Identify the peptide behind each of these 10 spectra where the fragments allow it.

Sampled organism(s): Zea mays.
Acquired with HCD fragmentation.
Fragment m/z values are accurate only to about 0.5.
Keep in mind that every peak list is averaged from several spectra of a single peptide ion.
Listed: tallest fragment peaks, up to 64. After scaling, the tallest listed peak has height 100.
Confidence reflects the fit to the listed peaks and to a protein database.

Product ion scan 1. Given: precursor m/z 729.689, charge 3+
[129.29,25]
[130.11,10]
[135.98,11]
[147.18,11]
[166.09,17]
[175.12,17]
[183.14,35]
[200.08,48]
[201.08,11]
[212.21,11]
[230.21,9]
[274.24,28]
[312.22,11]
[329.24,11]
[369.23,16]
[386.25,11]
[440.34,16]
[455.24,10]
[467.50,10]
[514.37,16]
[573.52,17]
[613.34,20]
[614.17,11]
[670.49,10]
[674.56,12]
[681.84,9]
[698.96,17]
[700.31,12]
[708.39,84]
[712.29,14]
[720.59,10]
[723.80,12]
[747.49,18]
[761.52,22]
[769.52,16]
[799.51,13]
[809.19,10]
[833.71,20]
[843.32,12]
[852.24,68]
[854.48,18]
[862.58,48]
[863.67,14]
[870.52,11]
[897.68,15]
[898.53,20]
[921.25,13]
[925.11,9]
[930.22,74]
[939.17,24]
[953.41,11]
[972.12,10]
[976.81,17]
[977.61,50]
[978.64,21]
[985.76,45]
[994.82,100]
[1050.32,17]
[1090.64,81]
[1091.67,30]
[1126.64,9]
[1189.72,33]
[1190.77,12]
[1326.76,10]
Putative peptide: AQEGVSSSDHVIDTSTGLEVR, very high
Theoretical neutral mass: 2186.0451 Da
Fragment matches: y1+ (175.12); b2-NH3+ (183.14); b2+ (200.08); y2+ (274.24); b3-NH3+ (312.22); b3+ (329.24); b4-NH3+ (369.23); b4+ (386.25); y5+ (573.52); y6+ (674.56); prec-H2O+++ (723.80); y7+ (761.52); y16++ (852.24); y8+ (862.58); y8+ 13C (863.67); y18++ (930.22); y9+ (977.61); y9+ 13C (978.64); y19-H2O++ (985.76); y19++ (994.82); y10+ (1090.64); y10+ 13C (1091.67); y11+ (1189.72); y11+ 13C (1190.77); y12+ (1326.76)

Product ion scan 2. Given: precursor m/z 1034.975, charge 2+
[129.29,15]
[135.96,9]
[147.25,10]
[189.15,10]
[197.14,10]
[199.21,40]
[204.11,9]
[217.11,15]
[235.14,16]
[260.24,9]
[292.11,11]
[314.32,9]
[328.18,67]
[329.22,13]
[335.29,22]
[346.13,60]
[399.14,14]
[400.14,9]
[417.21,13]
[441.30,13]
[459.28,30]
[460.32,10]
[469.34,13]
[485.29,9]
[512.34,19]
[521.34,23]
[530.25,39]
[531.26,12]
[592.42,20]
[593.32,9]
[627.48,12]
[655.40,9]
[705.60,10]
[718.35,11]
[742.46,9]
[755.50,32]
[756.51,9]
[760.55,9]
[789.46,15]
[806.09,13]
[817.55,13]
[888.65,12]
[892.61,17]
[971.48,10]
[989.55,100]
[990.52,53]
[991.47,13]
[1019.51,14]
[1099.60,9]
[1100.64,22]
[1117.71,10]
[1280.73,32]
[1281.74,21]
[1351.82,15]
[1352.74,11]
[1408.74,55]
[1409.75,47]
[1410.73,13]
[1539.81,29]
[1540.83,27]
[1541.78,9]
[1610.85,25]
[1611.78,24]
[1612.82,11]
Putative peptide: DTEIAMGAYQPHYAWSTK, very high
Theoretical neutral mass: 2067.9360 Da
Fragment matches: y1-H2O+ (129.29); y1+ (147.25); a2+ (189.15); b2-H2O+ (199.21); b2+ (217.11); b3-H2O+ (328.18); y3+ (335.29); b3+ (346.13); b4-H2O+ (441.30); b4+ (459.28); b4+ 13C (460.32); b5-H2O+ (512.34); y4+ (521.34); b5+ (530.25); b5+ 13C (531.26); y5+ (592.42); y5+ 13C (593.32); b7+ (718.35); y6+ (755.50); y6+ 13C (756.51); b8+ (789.46); y14++ (806.09); y7+ (892.61); y8-H2O+ (971.48); y8+ (989.55); y8+ 13C (990.52); y9-H2O+ (1099.60); y9-NH3+ (1100.64); y9+ (1117.71); y10+ (1280.73); y10+ 13C (1281.74); y11+ (1351.82); y11+ 13C (1352.74); y12+ (1408.74); y12+ 13C (1409.75); y13+ (1539.81); y13+ 13C (1540.83); y14+ (1610.85); y14+ 13C (1611.78)

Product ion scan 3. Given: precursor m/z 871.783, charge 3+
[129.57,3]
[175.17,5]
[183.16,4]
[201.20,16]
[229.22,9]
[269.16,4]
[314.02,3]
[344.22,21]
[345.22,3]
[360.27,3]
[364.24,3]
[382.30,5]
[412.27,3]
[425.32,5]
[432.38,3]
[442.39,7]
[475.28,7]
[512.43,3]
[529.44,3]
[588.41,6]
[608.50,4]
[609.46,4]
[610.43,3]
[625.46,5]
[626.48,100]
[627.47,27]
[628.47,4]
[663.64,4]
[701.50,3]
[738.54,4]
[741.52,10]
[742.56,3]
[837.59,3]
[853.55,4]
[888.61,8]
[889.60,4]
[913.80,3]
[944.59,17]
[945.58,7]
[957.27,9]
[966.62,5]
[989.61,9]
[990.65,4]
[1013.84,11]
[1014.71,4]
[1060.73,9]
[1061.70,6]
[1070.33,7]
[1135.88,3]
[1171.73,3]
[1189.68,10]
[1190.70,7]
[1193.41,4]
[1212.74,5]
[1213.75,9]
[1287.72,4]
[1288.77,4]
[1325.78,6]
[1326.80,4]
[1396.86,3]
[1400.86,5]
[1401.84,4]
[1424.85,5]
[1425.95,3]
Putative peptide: DLDMLLSRPGNLVEATFDPSPGLR, very high
Theoretical neutral mass: 2612.3268 Da
Fragment matches: y1+ (175.17); a2+ (201.20); b2+ (229.22); b3+ (344.22); y4-NH3+ (425.32); y4+ (442.39); b4+ (475.28); y5-NH3+ (512.43); y5+ (529.44); b5+ (588.41); y6-H2O+ (608.50); y6+ (626.48); y6+ 13C (627.47); b12++ (663.64); y7+ (741.52); y7+ 13C (742.56); y8+ (888.61); y8+ 13C (889.60); y17++ (913.80); b8+ (944.59); b8+ 13C (945.58); y18++ (957.27); y9+ (989.61); y9+ 13C (990.65); y19++ (1013.84); y10+ (1060.73); y10+ 13C (1061.70); y20++ (1070.33); y21++ (1135.88); y11-H2O+ (1171.73); y11+ (1189.68); y11+ 13C (1190.70); y22++ (1193.41); b11+ (1212.74); y12+ (1288.77); b12+ (1325.78); b12+ 13C (1326.80); b13+ (1424.85); b13+ 13C (1425.95)

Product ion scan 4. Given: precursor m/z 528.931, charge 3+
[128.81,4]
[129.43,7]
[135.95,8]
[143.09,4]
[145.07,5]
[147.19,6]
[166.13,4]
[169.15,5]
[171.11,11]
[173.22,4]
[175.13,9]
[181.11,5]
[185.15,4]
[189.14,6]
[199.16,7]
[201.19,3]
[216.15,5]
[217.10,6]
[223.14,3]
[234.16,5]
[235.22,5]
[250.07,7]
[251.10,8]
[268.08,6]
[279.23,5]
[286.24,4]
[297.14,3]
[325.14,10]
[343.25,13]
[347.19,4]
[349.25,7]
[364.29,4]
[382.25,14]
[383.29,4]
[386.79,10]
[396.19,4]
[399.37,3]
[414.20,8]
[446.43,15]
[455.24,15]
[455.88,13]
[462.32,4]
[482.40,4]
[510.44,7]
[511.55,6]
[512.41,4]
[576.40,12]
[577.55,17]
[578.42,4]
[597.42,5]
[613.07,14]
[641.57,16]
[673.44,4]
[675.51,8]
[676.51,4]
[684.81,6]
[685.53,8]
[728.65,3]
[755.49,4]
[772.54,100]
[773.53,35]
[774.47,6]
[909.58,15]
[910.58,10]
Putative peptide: ESSGAMIHPVNISSR, very high
Theoretical neutral mass: 1583.7726 Da
Fragment matches: y1+ (175.13); a2+ (189.14); b2-H2O+ (199.16); b2+ (217.10); b3-H2O+ (286.24); b4-H2O+ (343.25); y3+ (349.25); y7++ (386.79); b5-H2O+ (414.20); y8-H2O++ (446.43); y8++ (455.24); y4+ (462.32); y5+ (576.40); y10++ (577.55); y11++ (613.07); y12++ (641.57); y6+ (675.51); y14++ (728.65); y7+ (772.54); y7+ 13C (773.53); y8+ (909.58)

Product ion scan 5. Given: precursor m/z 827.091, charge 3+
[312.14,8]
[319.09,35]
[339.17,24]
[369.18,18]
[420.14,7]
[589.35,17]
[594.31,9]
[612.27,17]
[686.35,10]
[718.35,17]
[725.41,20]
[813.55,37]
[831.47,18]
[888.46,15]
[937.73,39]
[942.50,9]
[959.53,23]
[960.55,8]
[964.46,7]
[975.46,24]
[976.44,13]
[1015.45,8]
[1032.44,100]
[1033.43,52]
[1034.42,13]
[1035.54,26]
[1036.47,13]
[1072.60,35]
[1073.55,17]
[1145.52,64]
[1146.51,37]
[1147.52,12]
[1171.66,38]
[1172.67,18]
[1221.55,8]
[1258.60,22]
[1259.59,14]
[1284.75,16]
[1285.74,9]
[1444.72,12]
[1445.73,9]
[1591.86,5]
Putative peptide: APAVALAYMFWILGYSLNEGHR, very high
Theoretical neutral mass: 2478.2518 Da
Fragment matches: y2+ (312.14); b4+ (339.17); y3+ (369.18); y11+++ (420.14); b7+ (594.31); y5+ (612.27); y6+ (725.41); b9+ (888.46); y8+ (975.46); y8+ 13C (976.44); y9-NH3+ (1015.45); y9+ (1032.44); y9+ 13C (1033.43); b10+ or y17++ (1035.54); y10+ (1145.52); y10+ 13C (1146.51); b11+ (1221.55); y11+ (1258.60); y11+ 13C (1259.59); y12+ (1444.72); y12+ 13C (1445.73); y13+ (1591.86)

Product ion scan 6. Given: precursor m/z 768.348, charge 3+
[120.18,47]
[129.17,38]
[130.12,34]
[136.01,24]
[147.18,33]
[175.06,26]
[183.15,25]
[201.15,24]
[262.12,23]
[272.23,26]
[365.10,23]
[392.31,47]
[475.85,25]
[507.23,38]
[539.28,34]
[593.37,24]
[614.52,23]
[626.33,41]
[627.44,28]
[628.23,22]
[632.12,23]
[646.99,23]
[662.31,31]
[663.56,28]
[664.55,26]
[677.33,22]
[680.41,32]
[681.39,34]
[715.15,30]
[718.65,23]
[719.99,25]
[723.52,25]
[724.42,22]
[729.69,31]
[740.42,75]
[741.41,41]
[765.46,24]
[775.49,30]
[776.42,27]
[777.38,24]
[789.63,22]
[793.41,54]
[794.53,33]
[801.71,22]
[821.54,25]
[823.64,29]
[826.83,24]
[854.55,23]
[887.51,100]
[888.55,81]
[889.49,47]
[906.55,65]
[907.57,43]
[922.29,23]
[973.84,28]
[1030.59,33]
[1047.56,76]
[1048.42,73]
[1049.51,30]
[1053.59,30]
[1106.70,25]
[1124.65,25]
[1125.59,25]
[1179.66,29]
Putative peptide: EEAVHNILFAMC(cam)FN(deam)SFGGMK, high
Theoretical neutral mass: 2302.0221 Da
Fragment matches: imm. F (120.18); y1-H2O+ (129.17); y1+ (147.18); y4+ (392.31); y5+ (539.28); y6+ (626.33); b6-H2O+ (662.31); b6+ (680.41); y7+ (741.41); a7+ (765.46); b7+ (793.41); b7+ 13C (794.53); b8+ (906.55); b8+ 13C (907.57); b9+ (1053.59); b10+ (1124.65); y10+ (1179.66)

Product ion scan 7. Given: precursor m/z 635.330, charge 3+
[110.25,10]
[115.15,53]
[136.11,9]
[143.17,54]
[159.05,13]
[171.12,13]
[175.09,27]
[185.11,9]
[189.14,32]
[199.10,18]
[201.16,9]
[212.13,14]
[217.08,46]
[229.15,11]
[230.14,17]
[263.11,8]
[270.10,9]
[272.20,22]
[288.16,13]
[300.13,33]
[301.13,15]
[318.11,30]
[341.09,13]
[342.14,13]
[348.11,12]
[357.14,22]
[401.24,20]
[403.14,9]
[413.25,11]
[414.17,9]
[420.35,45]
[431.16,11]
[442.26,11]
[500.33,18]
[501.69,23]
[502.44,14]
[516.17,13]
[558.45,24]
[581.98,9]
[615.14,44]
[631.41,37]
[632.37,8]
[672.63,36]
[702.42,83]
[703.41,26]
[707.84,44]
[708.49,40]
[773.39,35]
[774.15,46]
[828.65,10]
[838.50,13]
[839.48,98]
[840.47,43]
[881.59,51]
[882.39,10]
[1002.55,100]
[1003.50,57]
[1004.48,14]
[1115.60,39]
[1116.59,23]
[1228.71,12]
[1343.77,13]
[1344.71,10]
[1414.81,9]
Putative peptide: AASEMADLLYHAMVLLR, very high
Theoretical neutral mass: 1902.9696 Da
Fragment matches: a2+ (115.15); imm. Y (136.11); b2+ (143.17); y1+ (175.09); y3++ (201.16); b3-H2O+ (212.13); b3+ (230.14); y2-H2O+ (270.10); y2+ (288.16); b4-H2O+ (341.09); y3+ (401.24); y7++ (420.35); y4+ (500.33); y8++ (501.69); y13+++ (516.17); y9++ (558.45); y10++ (615.14); y5+ (631.41); y5+ 13C (632.37); y11++ (672.63); y6+ (702.42); y6+ 13C (703.41); y12++ (707.84); y13++ (773.39); y7+ (839.48); y7+ 13C (840.47); y15++ (881.59); y8+ (1002.55); y8+ 13C (1003.50); y9+ (1115.60); y9+ 13C (1116.59); y10+ (1228.71); y11+ (1343.77); y11+ 13C (1344.71); y12+ (1414.81)

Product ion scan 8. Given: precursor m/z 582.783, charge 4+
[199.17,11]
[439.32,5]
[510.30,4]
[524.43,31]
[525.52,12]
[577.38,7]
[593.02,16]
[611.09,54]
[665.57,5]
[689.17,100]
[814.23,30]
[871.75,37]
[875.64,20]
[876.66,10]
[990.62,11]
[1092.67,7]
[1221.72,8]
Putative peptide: DEQTLDSYGVETDHTIHLVR, high
Theoretical neutral mass: 2327.1030 Da
Fragment matches: y4+ (524.43); y4+ 13C (525.52); y10++ (611.09); y12++ (689.17); y14++ (814.23); y15++ (871.75); y7+ (875.64); y7+ 13C (876.66); y8+ (990.62)

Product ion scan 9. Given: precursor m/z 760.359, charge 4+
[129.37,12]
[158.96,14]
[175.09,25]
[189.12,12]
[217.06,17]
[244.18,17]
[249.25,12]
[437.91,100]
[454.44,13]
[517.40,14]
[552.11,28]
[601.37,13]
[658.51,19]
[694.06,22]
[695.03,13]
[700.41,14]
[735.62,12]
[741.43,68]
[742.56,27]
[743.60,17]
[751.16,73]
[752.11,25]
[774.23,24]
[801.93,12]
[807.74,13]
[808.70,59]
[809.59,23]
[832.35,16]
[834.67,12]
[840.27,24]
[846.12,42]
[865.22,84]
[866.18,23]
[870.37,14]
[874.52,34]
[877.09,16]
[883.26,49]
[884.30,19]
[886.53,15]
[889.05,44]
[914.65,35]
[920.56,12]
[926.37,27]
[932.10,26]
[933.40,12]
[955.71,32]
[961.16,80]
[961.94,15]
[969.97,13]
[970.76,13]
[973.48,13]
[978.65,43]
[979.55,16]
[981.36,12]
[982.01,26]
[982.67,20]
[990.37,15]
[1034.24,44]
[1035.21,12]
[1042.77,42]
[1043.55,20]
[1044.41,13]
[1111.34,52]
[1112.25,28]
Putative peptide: ASSEENTVHQQVIDNANVLDGEQNRDR, very high
Theoretical neutral mass: 3037.4085 Da
Fragment matches: b2+ (158.96); y1+ (175.09); y7++ (437.91); y9++ (552.11); b6-NH3+ or y10++ (601.37); y11++ (658.51); y12++ (694.06); y19+++ (741.43); y13++ (751.16); y14++ (808.70); y22+++ (846.12); y15++ (865.22); y7+ (874.52); y23+++ (889.05); y16++ (914.65); y24+++ (932.10); b26+++ or b9+ (955.71); y25+++ (961.16); y17++ (978.65); y18++ (1042.77); y19++ (1111.34)

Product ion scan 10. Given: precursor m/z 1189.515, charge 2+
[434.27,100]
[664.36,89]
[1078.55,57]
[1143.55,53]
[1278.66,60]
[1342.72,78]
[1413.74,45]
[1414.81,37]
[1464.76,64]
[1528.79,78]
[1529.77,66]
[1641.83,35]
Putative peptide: C(cam)SDVSSTIDASLTM(ox)VMGDDMVK, low or C(cam)SDVSSTIDASLTMVM(ox)GDDMVK, very low
Positional isomers that this scan does not fully resolve.
Fragment matches for the leading candidate: a4+ (434.27); y6+ (664.36); y12+ (1342.72); y13+ (1413.74); y13+ 13C (1414.81); y14+ (1528.79); y14+ 13C (1529.77); y15+ (1641.83)